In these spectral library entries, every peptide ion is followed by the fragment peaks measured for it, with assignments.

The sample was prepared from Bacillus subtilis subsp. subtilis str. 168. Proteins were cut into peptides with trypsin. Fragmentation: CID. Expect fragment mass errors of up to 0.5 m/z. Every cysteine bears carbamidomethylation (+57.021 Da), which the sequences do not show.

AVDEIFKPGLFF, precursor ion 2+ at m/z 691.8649
313.19 18 y2
415.27 20 b4
500.35 10 a5
528.30 40 b5
543.31 11
580.36 88 y5
609.49 13 b11^2
645.58 14
655.28 30
656.63 11 y11^2
657.54 11
663.44 13
673.43 18
674.43 16
675.41 65 b6
679.74 14
682.20 25
708.47 73 y6
725.04 12
753.03 42
778.08 19
781.72 25
784.14 25
803.42 56 b7
806.69 78
809.99 11
814.56 27
821.43 25
854.94 15
855.56 100 y7
860.53 12
866.19 22
935.92 10
960.24 11
966.10 13
968.73 21 y8
977.25 11
1070.66 53 b10
1089.61 12
1212.77 14 y10
P(correct): 0.99